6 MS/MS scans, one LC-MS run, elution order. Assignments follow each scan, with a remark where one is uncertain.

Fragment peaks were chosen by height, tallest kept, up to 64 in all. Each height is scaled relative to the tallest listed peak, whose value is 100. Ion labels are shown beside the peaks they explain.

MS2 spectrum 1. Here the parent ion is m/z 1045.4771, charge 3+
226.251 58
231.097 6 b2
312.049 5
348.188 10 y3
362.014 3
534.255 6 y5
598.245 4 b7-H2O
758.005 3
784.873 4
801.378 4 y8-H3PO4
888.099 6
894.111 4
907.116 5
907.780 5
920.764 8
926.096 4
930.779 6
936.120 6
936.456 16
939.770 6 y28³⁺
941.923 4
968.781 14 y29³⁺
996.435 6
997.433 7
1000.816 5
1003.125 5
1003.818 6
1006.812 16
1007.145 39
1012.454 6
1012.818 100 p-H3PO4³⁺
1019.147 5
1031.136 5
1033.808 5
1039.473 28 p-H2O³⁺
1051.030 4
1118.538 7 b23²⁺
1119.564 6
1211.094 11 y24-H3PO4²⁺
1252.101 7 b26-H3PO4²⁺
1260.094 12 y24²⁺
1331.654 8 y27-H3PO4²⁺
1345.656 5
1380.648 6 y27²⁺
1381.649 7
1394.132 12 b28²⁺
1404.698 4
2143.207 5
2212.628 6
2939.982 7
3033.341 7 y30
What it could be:
1) TESGPGSPSHLSNRPSSGGSVTRPS[+79.9663]TADSNK, probability 25%
2) TESGPGSPSHLSNRPSSGGSVTRPST[+79.9663]ADSNK, probability 10%
3) TESGPGSPSHLSNRPSSGGS[+79.9663]VTRPSTADSNK, probability 5%
4) other, probability 60%
Observed mass: 3133.409 Da

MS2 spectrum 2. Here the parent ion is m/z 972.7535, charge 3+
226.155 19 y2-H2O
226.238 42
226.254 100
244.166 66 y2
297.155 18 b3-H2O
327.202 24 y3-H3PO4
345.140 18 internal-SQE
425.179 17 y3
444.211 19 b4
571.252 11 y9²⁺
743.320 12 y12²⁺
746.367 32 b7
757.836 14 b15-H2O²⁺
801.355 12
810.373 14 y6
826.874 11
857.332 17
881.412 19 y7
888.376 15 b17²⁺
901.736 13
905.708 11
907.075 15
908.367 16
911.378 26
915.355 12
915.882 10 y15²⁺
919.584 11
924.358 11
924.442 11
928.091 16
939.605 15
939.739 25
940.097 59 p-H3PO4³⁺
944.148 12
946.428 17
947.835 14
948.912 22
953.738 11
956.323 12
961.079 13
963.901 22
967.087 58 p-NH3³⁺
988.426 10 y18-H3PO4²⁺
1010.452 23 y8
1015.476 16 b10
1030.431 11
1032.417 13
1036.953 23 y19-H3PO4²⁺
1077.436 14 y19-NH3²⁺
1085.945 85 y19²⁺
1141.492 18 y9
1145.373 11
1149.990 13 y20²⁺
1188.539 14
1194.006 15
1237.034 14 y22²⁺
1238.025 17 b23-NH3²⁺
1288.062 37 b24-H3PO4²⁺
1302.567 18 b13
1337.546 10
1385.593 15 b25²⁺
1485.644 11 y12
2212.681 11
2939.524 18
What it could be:
1) VSQESSKPGDASEETNEMEAEQKT[+79.9663]PK, probability 99%
Formula: C114H187N32O53PS
Error: +0.2 ppm
Intensity explained: 56%
Observed mass: 2915.239 Da

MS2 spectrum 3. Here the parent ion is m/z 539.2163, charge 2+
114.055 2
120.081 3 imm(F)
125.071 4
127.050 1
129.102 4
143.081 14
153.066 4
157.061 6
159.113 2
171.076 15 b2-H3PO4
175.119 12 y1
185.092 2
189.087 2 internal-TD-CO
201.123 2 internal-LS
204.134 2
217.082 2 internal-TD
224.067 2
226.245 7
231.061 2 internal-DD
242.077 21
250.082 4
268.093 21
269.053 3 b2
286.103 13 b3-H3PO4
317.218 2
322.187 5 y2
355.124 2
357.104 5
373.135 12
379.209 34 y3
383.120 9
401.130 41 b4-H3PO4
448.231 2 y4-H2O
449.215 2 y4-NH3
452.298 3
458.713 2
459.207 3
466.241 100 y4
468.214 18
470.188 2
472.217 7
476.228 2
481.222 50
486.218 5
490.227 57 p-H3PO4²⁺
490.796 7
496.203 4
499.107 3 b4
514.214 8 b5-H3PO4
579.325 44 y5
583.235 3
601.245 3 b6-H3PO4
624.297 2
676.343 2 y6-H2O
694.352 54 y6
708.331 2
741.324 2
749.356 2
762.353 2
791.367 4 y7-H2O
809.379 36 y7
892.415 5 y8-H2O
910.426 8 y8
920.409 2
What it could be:
1) S[+79.9663]TDDLSGFR, probability 95%
Formula: C41H65N12O20P
Error: +0.4 ppm
Intensity explained: 65%
Observed mass: 1076.418 Da

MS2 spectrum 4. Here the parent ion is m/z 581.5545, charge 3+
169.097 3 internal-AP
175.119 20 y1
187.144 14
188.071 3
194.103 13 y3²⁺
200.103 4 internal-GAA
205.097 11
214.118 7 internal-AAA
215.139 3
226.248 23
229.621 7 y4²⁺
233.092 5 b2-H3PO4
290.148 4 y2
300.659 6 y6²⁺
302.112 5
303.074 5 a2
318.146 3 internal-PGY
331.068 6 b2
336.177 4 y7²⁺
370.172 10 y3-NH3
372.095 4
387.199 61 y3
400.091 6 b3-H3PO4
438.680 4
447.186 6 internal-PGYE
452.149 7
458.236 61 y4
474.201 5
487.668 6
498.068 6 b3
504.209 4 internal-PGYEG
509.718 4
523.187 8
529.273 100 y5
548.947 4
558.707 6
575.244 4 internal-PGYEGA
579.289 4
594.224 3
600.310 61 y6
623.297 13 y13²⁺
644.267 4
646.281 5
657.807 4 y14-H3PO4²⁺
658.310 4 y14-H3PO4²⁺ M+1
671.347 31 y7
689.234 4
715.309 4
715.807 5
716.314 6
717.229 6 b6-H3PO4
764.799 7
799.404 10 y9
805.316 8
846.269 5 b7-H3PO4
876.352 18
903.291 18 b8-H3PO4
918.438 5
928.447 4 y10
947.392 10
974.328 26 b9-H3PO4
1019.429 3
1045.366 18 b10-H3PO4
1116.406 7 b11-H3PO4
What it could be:
1) S[+79.9663]YS[+79.9663]PGYEGAAAAAPDR, probability 95%
Formula: C68H101N19O31P2
Error: +1.8 ppm
Intensity explained: 74%
Observed mass: 1741.642 Da

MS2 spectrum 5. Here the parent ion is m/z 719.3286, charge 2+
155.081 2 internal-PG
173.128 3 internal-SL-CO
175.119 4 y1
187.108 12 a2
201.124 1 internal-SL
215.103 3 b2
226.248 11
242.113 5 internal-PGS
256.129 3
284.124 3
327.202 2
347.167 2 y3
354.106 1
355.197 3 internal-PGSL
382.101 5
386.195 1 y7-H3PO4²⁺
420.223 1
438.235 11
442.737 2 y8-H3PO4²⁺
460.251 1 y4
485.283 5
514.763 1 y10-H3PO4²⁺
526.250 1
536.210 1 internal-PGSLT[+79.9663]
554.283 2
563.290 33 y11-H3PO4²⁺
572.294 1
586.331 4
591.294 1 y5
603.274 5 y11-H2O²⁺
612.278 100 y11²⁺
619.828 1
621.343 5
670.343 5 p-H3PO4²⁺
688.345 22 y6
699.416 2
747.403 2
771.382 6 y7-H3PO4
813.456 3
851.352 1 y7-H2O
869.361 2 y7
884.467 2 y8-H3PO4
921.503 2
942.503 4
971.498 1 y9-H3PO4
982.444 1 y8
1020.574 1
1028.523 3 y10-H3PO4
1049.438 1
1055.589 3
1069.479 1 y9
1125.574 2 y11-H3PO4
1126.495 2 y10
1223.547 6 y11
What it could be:
1) DVPGSLT[+79.9663]PMLGDR, probability 99%
Formula: C57H97N16O23PS
Error: +3.9 ppm
Intensity explained: 76%
Observed mass: 1436.643 Da

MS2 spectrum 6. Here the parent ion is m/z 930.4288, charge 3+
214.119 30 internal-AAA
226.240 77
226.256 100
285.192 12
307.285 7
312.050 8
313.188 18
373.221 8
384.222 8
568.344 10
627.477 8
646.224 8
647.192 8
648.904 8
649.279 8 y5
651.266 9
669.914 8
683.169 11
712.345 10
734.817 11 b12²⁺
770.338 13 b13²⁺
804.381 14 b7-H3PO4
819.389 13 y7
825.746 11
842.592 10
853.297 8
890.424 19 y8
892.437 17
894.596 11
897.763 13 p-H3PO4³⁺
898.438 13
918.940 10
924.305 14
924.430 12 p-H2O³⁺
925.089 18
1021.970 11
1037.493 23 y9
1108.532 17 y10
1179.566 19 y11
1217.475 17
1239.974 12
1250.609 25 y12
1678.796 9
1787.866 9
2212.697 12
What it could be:
1) KRS[+79.9663]APTT[+79.9663]PINQNAAAAFAAVSEEER, probability 50%
2) KRSAPT[+79.9663]T[+79.9663]PINQNAAAAFAAVSEEER, probability 25%
3) KRS[+79.9663]APT[+79.9663]TPINQNAAAAFAAVSEEER, probability 10%
Observed mass: 2788.265 Da

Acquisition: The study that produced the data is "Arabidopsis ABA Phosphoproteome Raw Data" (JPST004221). Taxonomy: Arabidopsis thaliana. The proteins were cleaved with trypsin. Fragment spectra were generated by HCD and measured on Q Exactive.